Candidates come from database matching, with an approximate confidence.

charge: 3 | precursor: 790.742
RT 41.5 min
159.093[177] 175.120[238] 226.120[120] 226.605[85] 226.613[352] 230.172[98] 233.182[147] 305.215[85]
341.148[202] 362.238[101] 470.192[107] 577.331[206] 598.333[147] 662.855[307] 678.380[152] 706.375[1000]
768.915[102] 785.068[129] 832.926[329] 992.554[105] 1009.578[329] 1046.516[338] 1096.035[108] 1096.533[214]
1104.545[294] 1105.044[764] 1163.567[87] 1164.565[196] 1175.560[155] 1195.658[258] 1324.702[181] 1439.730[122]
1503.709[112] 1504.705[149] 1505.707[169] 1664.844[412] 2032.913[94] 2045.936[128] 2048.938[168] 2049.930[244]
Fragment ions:
175.120 y1 +R
1009.578 y7
1195.658 y8 +W
598.333 y8^2
1324.702 y9 +E
662.855 y9^2
1439.730 y10 +D
1664.844 y12 +PQ
832.926 y12^2
362.238 b1 +(+304.21)-G
577.331 b4 +GGT
706.375 b5 +E
1046.516 b8 +PQD
1175.560 b9 +E
992.554 y7-NH3
678.380 a5
785.068 precursor-NH3^3
226.120 int. PQ
341.148 int. PQD
470.192 int. EPQD
159.093 immonium W
305.215 cleaved tag
Candidates, best first:
1. (+304.21)-GGGTEPQDEWGGSK(+304.21)SNR | almost certain
PTMs: a TMTpro tag on the N-terminus and a TMTpro tag on K14; Elemental formula: C87[13C]14H158N26[15N]4O35; Calculated mass: 2369.1857 Da; Explained intensity: 60%; Bond coverage: 8 of 16; Source protein: Neurabin-1 (Ppp1r9a, H3BJD6); Observed mass: 2369.204 Da

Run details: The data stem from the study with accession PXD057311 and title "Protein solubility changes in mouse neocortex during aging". Sample: Mus musculus. Experimental condition: run type: fraction series; material: neocortex; fraction: basic pH fraction 54. Enzyme used for proteolysis: trypsin. Spectra were recorded on Orbitrap Exploris 480 using HCD fragmentation.